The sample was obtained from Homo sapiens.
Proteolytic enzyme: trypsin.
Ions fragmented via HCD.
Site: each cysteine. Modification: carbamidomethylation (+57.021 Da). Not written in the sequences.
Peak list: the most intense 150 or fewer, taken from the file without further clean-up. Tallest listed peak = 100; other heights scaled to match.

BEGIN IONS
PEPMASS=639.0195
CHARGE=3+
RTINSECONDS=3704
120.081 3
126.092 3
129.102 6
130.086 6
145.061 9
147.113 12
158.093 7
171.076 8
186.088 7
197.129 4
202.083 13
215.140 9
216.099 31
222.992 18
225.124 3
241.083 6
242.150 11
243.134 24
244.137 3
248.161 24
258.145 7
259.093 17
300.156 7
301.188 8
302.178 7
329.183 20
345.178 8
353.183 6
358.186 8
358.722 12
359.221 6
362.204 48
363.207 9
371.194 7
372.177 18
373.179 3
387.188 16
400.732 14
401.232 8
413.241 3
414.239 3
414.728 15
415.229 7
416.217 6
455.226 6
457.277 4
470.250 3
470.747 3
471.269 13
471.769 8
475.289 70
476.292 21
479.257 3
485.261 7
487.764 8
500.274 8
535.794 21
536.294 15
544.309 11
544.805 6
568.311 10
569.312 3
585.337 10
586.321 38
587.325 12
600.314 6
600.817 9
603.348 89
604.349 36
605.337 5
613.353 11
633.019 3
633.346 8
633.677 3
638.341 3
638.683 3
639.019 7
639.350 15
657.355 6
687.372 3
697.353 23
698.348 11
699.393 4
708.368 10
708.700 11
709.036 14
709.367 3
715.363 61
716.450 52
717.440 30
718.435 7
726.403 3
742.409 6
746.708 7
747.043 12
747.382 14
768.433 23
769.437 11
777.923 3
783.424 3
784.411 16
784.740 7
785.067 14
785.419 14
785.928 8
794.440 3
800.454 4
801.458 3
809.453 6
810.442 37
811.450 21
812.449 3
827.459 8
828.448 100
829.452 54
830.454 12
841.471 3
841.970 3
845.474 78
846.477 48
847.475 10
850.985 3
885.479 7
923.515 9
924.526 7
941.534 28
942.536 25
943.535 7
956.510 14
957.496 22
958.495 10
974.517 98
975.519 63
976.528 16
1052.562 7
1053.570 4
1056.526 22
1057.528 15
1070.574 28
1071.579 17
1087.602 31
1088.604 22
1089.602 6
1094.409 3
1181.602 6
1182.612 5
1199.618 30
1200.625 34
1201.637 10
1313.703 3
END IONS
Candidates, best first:
1) SGALSK(+42.01)EILEELQLNTK: 80%
2) (+42.01)-SGALSKEILEELQLNTK: 15%
The fragments leave the site open.
Source protein: Recoverin (RCVRN, P35243); Residues: 6-22; Organism: Homo sapiens
Peak assignments for the first candidate: imm K(ac)-NH3 (126.092), y1-H2O (129.102), y1-NH3 (130.086), b2 (145.061), y1 (147.113), int EI-CO (215.140), b3 (216.099), int EI-H2O (225.124), int EE-H2O (241.083), int LQ (242.150), int EI (243.134), int EI iso1 (244.137), y2 (248.161), int SK(+42.01) (258.145), int EE (259.093), int K(+42.01)E (300.156), a4 (301.188), y5²⁺ (302.178), b4 (329.183), y3-NH3 (345.178), int ELQ-H2O (353.183), b7²⁺ (358.186), y6²⁺ (358.722), y6²⁺ iso1 (359.221), y3 (362.204), y3 iso1 (363.207), int ELQ (371.194), int LEE (372.177), int LEE iso1 (373.179), int SK(+42.01)E (387.188), int K(+42.01)EI (413.241), y7-H2O²⁺ (414.239), b8²⁺ (414.728), b8²⁺ iso1 (415.229), b5 (416.217), y4-H2O (457.277), b9²⁺ (471.269), b9²⁺ iso1 (471.769), y4 (475.289), y4 iso1 (476.292), int EILE (485.261), y8²⁺ (487.764), int LSK(+42.01)E (500.274), b10²⁺ (535.794), b10²⁺ iso1 (536.294), y9²⁺ (544.309), y9²⁺ iso1 (544.805), b6-H2O (568.311), b6-H2O iso1 (569.312), y5-H2O (585.337), b6 (586.321), b6 iso1 (587.325), b11²⁺ (600.314), b11²⁺ iso1 (600.817), y5 (603.348), y5 iso1 (604.349), prec-H2O³⁺ (633.019), prec-NH3³⁺ (633.346), prec-NH3³⁺ iso1 (633.677), prec³⁺ (639.019), a7 (687.372), b7-H2O (697.353), b7 (715.363), a8 (800.454), a8 iso1 (801.458), b8-H2O (810.442), b8-H2O iso1 (811.450), b8-H2O iso2 (812.449), y7-H2O (827.459), b8 (828.448), b8 iso1 (829.452), b8 iso2 (830.454), y14-H2O²⁺ (841.471), y14-H2O²⁺ iso1 (841.970), y7 (845.474), y7 iso1 (846.477), y7 iso2 (847.475), b9-H2O (923.515), b9-H2O iso1 (924.526), b9 (941.534), b9 iso1 (942.536), b9 iso2 (943.535), y8-H2O (956.510), y8-NH3 (957.496), y8-NH3 iso1 (958.495), y8 (974.517), y8 iso1 (975.519), y8 iso2 (976.528), b10-H2O (1052.562), b10-H2O iso1 (1053.570), b10 (1070.574), b10 iso1 (1071.579), y9 (1087.602), y9 iso1 (1088.604), y9 iso2 (1089.602), b11-H2O (1181.602), b11-H2O iso1 (1182.612), b11 (1199.618), b11 iso1 (1200.625), b11 iso2 (1201.637)